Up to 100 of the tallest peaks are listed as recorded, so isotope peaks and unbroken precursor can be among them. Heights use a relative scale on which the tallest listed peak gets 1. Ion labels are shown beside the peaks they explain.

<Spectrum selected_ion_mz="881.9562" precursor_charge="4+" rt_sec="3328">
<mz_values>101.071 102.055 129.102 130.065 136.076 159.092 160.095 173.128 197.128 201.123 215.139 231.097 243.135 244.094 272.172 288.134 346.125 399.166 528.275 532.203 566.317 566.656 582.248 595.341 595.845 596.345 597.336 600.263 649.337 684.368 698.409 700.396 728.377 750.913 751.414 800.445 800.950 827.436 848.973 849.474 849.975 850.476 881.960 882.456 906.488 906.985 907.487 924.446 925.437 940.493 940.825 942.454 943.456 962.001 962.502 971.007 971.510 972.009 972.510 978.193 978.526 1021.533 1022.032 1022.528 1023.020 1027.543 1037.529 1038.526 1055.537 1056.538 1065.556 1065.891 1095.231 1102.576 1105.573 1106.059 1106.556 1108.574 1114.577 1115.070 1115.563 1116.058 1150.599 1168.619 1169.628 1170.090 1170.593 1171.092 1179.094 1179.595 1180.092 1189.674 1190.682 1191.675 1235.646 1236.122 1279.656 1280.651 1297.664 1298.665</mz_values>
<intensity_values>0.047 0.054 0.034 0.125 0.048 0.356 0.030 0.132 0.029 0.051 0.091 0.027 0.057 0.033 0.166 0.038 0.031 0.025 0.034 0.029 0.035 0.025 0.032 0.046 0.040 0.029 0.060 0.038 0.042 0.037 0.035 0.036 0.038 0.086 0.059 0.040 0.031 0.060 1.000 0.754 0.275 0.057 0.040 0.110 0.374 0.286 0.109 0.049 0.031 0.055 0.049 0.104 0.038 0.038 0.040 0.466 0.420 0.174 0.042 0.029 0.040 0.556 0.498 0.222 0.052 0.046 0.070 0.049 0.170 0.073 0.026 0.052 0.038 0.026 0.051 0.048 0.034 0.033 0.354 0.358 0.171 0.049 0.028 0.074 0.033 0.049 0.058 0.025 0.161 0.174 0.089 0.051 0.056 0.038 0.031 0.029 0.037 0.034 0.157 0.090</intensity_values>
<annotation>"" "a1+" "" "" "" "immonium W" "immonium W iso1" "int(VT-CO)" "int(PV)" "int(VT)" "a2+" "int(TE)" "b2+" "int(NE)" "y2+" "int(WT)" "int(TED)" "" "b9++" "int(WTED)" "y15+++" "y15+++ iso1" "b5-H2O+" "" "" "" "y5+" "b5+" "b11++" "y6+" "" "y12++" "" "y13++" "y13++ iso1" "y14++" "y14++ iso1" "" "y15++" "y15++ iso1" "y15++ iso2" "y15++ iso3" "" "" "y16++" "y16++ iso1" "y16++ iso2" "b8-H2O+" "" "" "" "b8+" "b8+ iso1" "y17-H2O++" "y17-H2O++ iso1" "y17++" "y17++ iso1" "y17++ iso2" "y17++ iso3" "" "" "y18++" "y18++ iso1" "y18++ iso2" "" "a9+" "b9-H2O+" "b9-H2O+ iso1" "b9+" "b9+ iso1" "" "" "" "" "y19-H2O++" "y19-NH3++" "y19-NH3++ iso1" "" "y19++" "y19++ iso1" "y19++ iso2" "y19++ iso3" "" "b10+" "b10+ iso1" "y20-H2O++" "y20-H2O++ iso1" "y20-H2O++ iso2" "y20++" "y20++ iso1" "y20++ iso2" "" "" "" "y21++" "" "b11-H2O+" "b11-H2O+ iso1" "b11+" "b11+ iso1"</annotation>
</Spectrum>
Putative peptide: ELNNEKVDILEWTEDPVTFVREALSPVEPR
Assignment confidence: confident, 99%
Elemental formula: C157H246N40O52
Precursor mass error: +3.5 ppm
Backbone bonds with an ion: 16 of 29
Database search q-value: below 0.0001
Protein match: Transcription termination/antitermination protein NusA (nusA, B2UQQ4)
Residues: 269-298
Observed mass: 3523.796 Da
Order not fixed by the main ion series: E1-L2, N3-E5, K6-D8, F19-L24, P26-E28, P29-R30

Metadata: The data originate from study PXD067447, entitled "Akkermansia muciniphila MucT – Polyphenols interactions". Sample species: Akkermansia muciniphila ATCC BAA-835. Sample conditions: strain: MucT (ATCC BAA-835); material: cells; medium: basal medium; treatment: vehicle control; time: 12 h. Protein cleavage by trypsin. MS/MS on Orbitrap Exploris 480, fragmentation by HCD.